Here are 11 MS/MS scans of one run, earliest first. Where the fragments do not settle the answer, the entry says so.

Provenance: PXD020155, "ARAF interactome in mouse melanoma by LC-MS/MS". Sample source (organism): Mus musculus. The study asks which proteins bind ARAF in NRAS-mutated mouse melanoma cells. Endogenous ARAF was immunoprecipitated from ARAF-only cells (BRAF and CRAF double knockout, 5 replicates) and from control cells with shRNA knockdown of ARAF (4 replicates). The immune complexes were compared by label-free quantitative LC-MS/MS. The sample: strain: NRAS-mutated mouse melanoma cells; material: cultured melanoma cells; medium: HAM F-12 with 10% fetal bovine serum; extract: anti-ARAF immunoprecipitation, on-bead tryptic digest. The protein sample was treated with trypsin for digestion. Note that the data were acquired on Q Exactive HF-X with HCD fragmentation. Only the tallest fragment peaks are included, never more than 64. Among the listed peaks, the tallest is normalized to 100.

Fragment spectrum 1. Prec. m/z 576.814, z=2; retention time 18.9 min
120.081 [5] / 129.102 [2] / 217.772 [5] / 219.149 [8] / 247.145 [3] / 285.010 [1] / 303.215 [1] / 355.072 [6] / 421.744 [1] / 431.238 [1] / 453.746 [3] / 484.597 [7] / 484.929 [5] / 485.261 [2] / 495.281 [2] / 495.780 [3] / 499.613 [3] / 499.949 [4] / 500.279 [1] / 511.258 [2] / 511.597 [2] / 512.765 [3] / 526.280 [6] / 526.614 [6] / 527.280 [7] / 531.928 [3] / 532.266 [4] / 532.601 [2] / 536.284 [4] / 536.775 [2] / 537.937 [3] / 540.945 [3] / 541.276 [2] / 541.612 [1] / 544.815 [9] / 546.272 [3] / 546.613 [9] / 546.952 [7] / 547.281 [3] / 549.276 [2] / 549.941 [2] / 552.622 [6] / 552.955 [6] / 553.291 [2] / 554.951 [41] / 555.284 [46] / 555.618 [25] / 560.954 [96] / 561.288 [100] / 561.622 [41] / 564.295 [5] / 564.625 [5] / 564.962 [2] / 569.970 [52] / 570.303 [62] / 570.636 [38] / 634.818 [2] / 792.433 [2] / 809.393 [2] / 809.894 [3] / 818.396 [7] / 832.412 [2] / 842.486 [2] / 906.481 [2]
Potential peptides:
  VFNDM[Oxidation]KVRK [0.90]
Observed mass: 1151.613 Da
Peak assignments: 544.815 [prec-64^2]; 219.149 [a(2)]; 527.280 [y(8)^2]; 120.081 [imm. F]; 247.145 [b(2)]; 453.746 [y(7)^2]; 906.481 [y(7)]; 495.281 [y(8)-64^2]; 129.102 [y(1)-18]; 842.486 [y(7)-64]; 792.433 [y(6)]; 421.744 [y(7)-64^2]; 303.215 [y(2)]

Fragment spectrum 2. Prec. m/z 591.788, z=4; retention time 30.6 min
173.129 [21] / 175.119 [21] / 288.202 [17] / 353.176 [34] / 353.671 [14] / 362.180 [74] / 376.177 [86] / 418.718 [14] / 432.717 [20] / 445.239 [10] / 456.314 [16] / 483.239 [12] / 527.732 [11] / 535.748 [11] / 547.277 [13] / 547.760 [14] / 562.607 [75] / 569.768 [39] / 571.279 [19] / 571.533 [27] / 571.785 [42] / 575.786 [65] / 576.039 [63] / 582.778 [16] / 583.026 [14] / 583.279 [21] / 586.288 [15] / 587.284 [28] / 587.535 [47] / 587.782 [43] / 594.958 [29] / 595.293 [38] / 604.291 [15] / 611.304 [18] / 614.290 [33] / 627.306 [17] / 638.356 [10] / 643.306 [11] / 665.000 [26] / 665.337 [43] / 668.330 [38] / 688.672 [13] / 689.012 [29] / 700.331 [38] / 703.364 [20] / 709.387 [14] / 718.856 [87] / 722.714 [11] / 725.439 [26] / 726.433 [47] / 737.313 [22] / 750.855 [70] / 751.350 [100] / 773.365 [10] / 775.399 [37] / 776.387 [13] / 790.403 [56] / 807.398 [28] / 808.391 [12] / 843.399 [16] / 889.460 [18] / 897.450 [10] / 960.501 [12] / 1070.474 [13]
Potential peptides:
  EERQAHLTNQYMQRM[Oxidation]ASVR [0.50]
  EERQAHLTNQYM[Oxidation]QRMASVR [0.40]
Too few site-determining ions to place the modification firmly.
Species: Mus musculus
Observed mass: 2363.123 Da
Peak assignments, assuming the first: 751.350 [b(6)]; 718.856 [y(12)-64^2]; 376.177 [b(6)^2]; 750.855 [y(12)^2]; 575.786 [prec-64^4]; 576.039 [prec-64^4 M+1]; 587.535 [prec-17^4]; 587.782 [prec-17^4 M+1]; 595.293 [b(10)-18^2]; 700.331 [y(11)^2]; 668.330 [y(11)-64^2]; 775.399 [y(13)-64^2]; 614.290 [b(5)]; 807.398 [y(13)^2]; 587.284 [prec-18^4]; 175.119 [y(1)]; 432.717 [b(7)^2]; 604.291 [b(10)^2]; 483.239 [b(8)^2]; 643.306 [y(10)^2]

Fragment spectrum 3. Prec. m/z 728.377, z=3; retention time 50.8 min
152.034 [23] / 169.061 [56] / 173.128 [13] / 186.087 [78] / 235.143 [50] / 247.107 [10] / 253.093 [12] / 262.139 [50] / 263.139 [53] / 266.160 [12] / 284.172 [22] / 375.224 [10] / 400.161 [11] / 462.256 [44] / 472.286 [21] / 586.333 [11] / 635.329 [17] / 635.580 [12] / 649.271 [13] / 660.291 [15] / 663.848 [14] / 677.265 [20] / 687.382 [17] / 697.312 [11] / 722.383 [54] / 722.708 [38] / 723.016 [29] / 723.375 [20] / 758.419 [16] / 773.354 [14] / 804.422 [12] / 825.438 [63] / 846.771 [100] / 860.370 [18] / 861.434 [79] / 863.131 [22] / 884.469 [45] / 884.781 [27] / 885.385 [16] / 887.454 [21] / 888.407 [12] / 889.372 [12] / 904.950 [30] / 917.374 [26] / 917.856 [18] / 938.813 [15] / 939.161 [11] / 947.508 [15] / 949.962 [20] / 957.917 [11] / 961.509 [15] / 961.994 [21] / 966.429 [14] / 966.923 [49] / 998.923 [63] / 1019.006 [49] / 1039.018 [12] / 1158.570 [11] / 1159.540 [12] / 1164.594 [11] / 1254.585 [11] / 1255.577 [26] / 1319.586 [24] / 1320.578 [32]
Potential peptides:
  QRTVVTVREGMSVYDSLDK [0.90]
Species: Mus musculus
Observed mass: 2182.109 Da
Peak assignments: 861.434 [b(15)^2]; 722.383 [b(13)^2]; 262.139 [y(2)]; 1019.006 [b(18)^2]; 462.256 [y(4)]; 904.950 [b(16)^2]; 663.848 [b(12)-18^2]; 375.224 [y(3)]

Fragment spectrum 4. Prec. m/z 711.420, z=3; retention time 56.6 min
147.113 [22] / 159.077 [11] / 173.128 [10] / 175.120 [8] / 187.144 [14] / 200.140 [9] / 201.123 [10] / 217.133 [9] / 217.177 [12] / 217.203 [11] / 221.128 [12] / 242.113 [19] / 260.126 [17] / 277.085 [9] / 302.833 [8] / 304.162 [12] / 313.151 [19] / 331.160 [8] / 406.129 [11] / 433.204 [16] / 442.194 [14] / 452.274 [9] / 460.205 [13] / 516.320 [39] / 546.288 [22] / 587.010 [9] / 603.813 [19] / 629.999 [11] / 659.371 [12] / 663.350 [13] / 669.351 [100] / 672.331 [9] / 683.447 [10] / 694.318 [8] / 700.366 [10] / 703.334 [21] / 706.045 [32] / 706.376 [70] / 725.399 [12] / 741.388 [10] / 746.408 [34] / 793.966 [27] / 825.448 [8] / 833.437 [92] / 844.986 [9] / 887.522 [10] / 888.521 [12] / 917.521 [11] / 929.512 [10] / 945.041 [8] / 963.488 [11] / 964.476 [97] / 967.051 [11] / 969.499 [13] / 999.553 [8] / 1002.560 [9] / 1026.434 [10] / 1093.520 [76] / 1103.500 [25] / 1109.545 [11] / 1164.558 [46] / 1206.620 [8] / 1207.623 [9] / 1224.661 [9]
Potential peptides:
  KAVAISLPKGVVEVTHDLQK [0.90]
Species: Mus musculus
Observed mass: 2131.238 Da
Peak assignments: 147.113 [y(1)]; 969.499 [y(8)]; 725.399 [y(13)^2]; 967.051 [y(18)^2]; 917.521 [y(17)^2]; 683.447 [b(7)]; 741.388 [y(6)]; 1002.560 [y(19)^2]; 1207.623 [y(11)-17]; 1224.661 [y(11)]; 200.140 [b(2)]
Apparently also in the isolation window: TGTAEMSSILEER/2 at m/z 712.34, with 159.077 [b(2)]; 175.120 [y(1)]; 260.126 [b(3)]; 304.162 [y(2)]; 331.160 [b(4)]; 433.204 [y(3)]; 460.205 [b(5)]; 546.288 [y(4)]; 659.371 [y(5)]; 746.408 [y(6)]; 833.437 [y(7)]; 964.476 [y(8)]; 1093.520 [y(9)]; 1164.558 [y(10)]

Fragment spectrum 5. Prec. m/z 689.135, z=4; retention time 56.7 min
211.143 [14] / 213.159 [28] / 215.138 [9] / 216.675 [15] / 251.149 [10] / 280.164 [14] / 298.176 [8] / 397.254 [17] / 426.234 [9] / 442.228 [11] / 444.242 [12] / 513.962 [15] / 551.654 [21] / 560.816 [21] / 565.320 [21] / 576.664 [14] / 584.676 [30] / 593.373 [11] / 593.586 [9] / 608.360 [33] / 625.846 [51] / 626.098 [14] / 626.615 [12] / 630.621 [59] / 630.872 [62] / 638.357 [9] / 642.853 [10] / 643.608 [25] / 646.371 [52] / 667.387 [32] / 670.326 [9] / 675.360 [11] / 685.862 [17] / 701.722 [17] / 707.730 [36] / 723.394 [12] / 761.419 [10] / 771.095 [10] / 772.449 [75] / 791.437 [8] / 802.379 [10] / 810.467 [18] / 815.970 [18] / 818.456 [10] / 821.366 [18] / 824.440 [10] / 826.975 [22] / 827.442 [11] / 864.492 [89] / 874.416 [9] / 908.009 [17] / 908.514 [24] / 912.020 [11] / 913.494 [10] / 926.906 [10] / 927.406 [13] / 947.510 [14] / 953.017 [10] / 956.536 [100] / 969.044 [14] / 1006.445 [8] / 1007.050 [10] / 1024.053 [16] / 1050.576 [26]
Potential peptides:
  IVSGSPISTPSPSPLPRTPTSTPVHLK [0.90]
Species: Mus musculus
Observed mass: 2752.511 Da
Peak assignments: 956.536 [y(18)^2]; 864.492 [y(16)^2]; 772.449 [y(14)^2]; 667.387 [y(12)^2]; 213.159 [b(2)]; 1050.576 [y(20)^2]; 908.514 [y(17)^2 M+1]; 815.970 [y(15)^2]; 397.254 [y(3)]; 908.009 [y(17)^2]; 576.664 [y(16)^3]; 280.164 [int(SPI-18)]; 444.242 [b(5)]; 723.394 [b(8)-18]; 593.373 [y(5)]; 824.440 [b(9)-18]; 1007.050 [y(19)^2]; 426.234 [b(5)-18]; 298.176 [int(SPI)]

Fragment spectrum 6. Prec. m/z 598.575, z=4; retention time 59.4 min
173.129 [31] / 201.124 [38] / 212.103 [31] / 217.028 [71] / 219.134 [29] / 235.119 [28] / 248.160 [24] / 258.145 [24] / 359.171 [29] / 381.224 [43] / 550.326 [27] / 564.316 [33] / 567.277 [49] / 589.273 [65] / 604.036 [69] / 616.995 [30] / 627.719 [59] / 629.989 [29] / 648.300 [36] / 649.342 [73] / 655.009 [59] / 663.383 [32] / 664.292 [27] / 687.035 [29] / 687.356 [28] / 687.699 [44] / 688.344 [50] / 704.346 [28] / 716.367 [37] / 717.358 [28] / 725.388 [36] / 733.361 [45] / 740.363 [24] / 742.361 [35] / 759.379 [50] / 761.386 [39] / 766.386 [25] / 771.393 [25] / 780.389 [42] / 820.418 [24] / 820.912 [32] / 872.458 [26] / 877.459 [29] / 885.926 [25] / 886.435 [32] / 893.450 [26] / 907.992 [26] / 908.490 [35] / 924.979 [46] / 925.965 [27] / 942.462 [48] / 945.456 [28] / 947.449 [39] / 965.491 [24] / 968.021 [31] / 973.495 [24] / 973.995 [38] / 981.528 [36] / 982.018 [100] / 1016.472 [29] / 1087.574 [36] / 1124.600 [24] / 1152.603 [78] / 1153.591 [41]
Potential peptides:
  NPFANVHLKPTVTNDRSAPLLS [0.90]
Species: Mus musculus
Observed mass: 2390.271 Da
Peak assignments: 982.018 [b(18)^2]; 655.009 [b(18)^3]; 780.389 [b(7)]; 973.995 [b(18)-17^2 M+1]; 201.124 [y(2)-18]; 981.528 [y(18)^2]; 212.103 [b(2)]; 359.171 [b(3)]; 219.134 [y(2)]; 687.356 [b(19)^3]; 893.450 [b(8)]; 973.495 [b(18)-17^2]

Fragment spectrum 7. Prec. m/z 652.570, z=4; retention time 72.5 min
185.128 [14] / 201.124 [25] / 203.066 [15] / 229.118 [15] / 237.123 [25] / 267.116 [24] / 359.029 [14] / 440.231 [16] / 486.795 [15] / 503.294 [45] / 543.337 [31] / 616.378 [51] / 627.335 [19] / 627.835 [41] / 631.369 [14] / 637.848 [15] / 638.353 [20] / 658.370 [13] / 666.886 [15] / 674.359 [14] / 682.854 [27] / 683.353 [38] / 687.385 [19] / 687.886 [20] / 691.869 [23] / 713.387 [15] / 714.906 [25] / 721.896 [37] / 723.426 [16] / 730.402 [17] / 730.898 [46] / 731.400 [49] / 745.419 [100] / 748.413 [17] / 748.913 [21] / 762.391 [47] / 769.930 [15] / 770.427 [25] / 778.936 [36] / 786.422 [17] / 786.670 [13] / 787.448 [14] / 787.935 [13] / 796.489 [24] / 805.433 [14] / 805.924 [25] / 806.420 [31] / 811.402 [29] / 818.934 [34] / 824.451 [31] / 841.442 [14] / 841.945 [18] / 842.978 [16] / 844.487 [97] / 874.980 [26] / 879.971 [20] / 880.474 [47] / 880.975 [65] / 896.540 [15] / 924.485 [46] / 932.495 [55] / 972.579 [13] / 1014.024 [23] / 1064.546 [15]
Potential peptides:
  SDGGYTYDTSDLAAIKQRLFEEK [0.90]
Species: Mus musculus
Observed mass: 2606.251 Da
Peak assignments: 932.495 [y(16)^2]; 824.451 [y(14)^2]; 874.980 [y(15)^2]; 714.906 [y(12)-17^2]; 1014.024 [y(17)^2]; 723.426 [y(12)^2]; 1064.546 [y(18)^2]; 203.066 [b(2)]; 666.886 [y(11)^2]; 631.369 [y(10)^2]; 658.370 [y(11)-17^2]

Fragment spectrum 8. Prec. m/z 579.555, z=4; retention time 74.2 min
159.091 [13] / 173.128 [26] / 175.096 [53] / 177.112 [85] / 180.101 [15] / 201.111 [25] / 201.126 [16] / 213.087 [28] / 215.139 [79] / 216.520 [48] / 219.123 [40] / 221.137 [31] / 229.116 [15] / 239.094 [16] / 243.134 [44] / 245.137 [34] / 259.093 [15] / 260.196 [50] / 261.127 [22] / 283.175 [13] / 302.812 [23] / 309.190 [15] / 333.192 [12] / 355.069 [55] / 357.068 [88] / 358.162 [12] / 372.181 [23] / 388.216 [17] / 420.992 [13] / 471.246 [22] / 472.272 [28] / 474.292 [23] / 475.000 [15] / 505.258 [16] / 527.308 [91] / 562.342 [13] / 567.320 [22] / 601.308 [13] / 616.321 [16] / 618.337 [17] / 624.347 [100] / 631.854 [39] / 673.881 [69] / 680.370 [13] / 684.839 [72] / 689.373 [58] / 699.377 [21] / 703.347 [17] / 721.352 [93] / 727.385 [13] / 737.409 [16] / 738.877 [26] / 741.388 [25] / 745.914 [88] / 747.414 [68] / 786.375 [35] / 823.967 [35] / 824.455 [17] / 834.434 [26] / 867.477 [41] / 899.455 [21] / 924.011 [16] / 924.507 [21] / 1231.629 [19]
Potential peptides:
  KGLDWVKEEAPDILCLQETK [0.90]
Species: Mus musculus
Observed mass: 2314.191 Da
Peak assignments: 721.352 [y(6)]; 684.839 [b(12)^2]; 834.434 [y(7)]; 741.388 [b(13)^2]; 699.377 [b(6)]; 618.337 [y(5)]; 505.258 [y(4)]; 180.101 [y(3)-18^2]; 159.091 [imm. W]

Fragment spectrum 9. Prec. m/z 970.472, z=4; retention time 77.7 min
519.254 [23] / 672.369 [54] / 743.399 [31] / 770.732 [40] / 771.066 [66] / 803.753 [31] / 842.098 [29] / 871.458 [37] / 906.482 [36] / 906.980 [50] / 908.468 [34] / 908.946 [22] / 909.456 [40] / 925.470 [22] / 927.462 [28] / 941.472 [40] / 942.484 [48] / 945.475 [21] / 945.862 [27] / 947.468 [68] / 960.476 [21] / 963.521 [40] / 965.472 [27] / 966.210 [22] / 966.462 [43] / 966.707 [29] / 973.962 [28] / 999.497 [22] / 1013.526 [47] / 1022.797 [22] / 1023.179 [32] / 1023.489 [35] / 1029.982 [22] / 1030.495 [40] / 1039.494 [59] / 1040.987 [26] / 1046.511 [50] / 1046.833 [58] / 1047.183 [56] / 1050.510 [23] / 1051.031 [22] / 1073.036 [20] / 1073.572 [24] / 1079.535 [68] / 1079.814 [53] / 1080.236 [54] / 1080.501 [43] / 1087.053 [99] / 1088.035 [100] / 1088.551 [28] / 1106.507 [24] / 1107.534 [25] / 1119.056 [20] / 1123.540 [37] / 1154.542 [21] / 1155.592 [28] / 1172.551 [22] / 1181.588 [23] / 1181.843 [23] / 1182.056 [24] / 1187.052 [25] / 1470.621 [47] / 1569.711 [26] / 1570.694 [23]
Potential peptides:
  MARSSPYPTDVARVVNAPIFHVNSDDPEAVMYVCK [0.90]
Species: Mus musculus
Observed mass: 3877.859 Da
Peak assignments: 1087.053 [b(20)^2]; 1079.535 [b(30)^3]; 947.468 [b(26)^3]; 771.066 [b(21)^3 M+1]; 1039.494 [y(9)]; 1046.511 [b(29)^3]; 1470.621 [y(13)]; 1013.526 [b(19)^2]; 966.462 [prec-17^4 M+1]; 770.732 [b(21)^3]; 1023.489 [y(18)-18^2]; 908.468 [b(17)^2]; 803.753 [b(22)^3]; 966.707 [prec-17^4 M+2]; 1155.592 [b(21)^2]; 1569.711 [y(14)]; 1106.507 [b(10)]; 966.210 [prec-17^4]; 1154.542 [y(10)]

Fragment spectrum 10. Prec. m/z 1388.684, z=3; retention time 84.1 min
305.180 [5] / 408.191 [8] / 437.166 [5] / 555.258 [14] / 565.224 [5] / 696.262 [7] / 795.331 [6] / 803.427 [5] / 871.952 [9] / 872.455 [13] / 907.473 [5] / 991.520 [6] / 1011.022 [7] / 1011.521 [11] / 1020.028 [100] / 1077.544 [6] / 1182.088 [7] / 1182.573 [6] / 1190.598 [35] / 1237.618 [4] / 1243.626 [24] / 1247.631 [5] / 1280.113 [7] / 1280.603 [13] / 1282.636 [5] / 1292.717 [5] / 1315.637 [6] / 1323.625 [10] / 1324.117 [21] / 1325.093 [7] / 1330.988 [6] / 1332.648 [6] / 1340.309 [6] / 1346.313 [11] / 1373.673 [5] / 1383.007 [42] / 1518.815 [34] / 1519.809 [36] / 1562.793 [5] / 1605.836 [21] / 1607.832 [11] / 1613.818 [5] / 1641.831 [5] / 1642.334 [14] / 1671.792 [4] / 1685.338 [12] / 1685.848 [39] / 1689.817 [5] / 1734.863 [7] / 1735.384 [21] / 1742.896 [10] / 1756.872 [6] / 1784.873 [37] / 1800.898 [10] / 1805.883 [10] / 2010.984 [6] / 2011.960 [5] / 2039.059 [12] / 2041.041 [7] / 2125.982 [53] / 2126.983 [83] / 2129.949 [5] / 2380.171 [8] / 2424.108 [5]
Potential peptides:
  SSFDQMVSGTSFQRLIPEDGPAAHSPEQVQRLIFCTGK [0.99]
Species: Mus musculus
Observed mass: 4163.030 Da
Peak assignments: 1020.028 [y(19)^2]; 2126.983 [b(19) M+1]; 2125.982 [b(19)]; 1383.007 [prec-17^3]; 1685.848 [y(31)^2 M+1]; 1784.873 [b(16)]; 1519.809 [y(13) M+1]; 1190.598 [y(22)^2]; 1518.815 [y(13)]; 1605.836 [y(14)]; 1324.117 [b(25)^2 M+1]; 555.258 [y(5)]; 1642.334 [y(30)^2 M+1]; 872.455 [y(15)^2 M+1]; 2039.059 [y(19)]; 1685.338 [y(31)^2]; 1011.521 [y(19)-17^2]; 1742.896 [y(15)]; 1323.625 [b(25)^2]; 871.952 [y(15)^2]; 408.191 [y(4)]; 2380.171 [y(22)]; 1280.113 [b(24)^2]; 696.262 [b(6)]; 1182.088 [y(22)-17^2]; 1011.022 [y(19)-18^2]; 1734.863 [y(32)^2]; 1077.544 [y(20)^2]; 991.520 [y(18)^2]; 1756.872 [a(16)]; 795.331 [b(7)]; 2010.984 [b(18)]; 1292.717 [y(11)]; 907.473 [y(16)^2]; 803.427 [y(14)^2]; 1562.793 [y(28)^2]; 565.224 [b(5)]; 305.180 [y(3)]; 1641.831 [y(30)^2]; 437.166 [b(4)]; 1671.792 [b(15)]

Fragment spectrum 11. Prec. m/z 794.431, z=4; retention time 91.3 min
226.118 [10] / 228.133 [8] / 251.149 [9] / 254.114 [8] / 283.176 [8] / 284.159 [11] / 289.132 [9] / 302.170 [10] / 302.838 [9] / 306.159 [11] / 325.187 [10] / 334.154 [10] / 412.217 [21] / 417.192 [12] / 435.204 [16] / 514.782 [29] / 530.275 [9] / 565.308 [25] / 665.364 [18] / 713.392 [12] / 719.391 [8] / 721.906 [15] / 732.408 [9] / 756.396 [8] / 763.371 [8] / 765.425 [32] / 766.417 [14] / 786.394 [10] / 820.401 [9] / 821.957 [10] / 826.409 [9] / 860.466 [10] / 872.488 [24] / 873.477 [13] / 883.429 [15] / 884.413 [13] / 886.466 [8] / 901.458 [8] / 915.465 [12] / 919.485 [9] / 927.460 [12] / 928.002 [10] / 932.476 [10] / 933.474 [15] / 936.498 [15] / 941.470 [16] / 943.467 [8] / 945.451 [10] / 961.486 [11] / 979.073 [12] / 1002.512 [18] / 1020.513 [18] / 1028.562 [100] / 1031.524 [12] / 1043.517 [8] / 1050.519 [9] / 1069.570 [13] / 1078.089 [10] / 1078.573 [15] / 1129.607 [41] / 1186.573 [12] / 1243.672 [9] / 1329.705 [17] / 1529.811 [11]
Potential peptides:
  WFTIQSGLSPSVQTLSLSITPAQTAAWRK [0.99]
Species: Mus musculus
Observed mass: 3173.695 Da
Peak assignments: 1028.562 [y(9)]; 1129.607 [y(10)]; 765.425 [y(14)^2]; 514.782 [y(9)^2]; 565.308 [y(10)^2]; 872.488 [y(16)^2]; 412.217 [int(PSVQ)]; 665.364 [y(12)^2]; 1002.512 [b(9)-18]; 1020.513 [b(9)]; 1329.705 [y(12)]; 435.204 [b(3)]; 933.474 [b(8)]; 936.498 [y(17)^2]; 721.906 [y(13)^2]; 1069.570 [y(20)-17^2]; 417.192 [b(3)-18]; 1186.573 [b(11)-18]; 915.465 [b(8)-18]; 713.392 [y(13)-17^2]; 284.159 [int(PSV)]; 1529.811 [y(14)]; 306.159 [a(2)]; 821.957 [y(15)^2]; 928.002 [y(17)-17^2]; 860.466 [y(7)]; 302.170 [int(TLS)]; 334.154 [b(2)]; 1078.089 [y(20)^2]; 530.275 [b(4)-18]; 732.408 [y(6)]; 820.401 [b(7)]; 763.371 [b(6)]; 228.133 [int(VQ)]